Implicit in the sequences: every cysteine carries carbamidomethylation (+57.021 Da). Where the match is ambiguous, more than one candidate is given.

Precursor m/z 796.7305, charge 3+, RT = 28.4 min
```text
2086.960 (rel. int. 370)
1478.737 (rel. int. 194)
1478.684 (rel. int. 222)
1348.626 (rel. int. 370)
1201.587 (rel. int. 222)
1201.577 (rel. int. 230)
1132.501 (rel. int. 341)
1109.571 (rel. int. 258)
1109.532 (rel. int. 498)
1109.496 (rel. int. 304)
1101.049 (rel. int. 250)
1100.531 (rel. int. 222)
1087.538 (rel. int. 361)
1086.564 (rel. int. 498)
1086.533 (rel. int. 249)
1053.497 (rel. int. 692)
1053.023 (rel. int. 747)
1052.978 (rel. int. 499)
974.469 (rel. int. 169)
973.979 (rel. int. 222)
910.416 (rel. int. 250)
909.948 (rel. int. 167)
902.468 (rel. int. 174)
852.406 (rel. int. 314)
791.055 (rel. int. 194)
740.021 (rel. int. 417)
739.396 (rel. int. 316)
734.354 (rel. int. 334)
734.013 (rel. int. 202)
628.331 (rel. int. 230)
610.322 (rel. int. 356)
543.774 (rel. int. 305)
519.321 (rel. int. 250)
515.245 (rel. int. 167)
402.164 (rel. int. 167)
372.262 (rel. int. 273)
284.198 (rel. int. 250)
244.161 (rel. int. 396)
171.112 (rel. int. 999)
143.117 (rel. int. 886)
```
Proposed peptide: AVLGTQDIIEM(+15.99)DPSYGYFKPK
Confidence in the match: 0.99
PTMs: oxidation on M11
Elemental formula: C109H166N24O34S
Explained intensity: 51%
From protein: Peptidase M60 domain-containing protein (X801_06948, A0A1S8WRW9)
Neutral mass: 2387.170 Da
Order taken from the database: A1-V2, G4-T5, I8-E10, P13-S14, Y15-Y17, K19-K21
Interpreted peaks: 143.117 a(2); 171.112 b(2); 284.198 b(3); 372.262 y(3); 519.321 y(4); 543.774 y(9)^2; 791.055 parent-NH3^3; 852.406 y(14)^2; 902.468 y(7); 909.948 y(15)^2; 973.979 y(16)^2; 1052.978 y(18)^2; 1086.564 y(9); 1100.531 y(19)-H2O^2; 1101.049 y(19)-NH3^2; 1109.532 y(19)^2; 1201.587 y(10); 1348.626 y(11); 2086.960 y(18)-H2O

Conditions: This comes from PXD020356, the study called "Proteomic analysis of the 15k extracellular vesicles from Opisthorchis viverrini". Source species: Opisthorchis viverrini. Recorded for this sample: material: extracellular vesicles pelleting at 15,000 g (microvesicles); extract: EV cargo (luminal) proteins. The sample was digested using trypsin. Instrument of acquisition: TripleTOF 6600.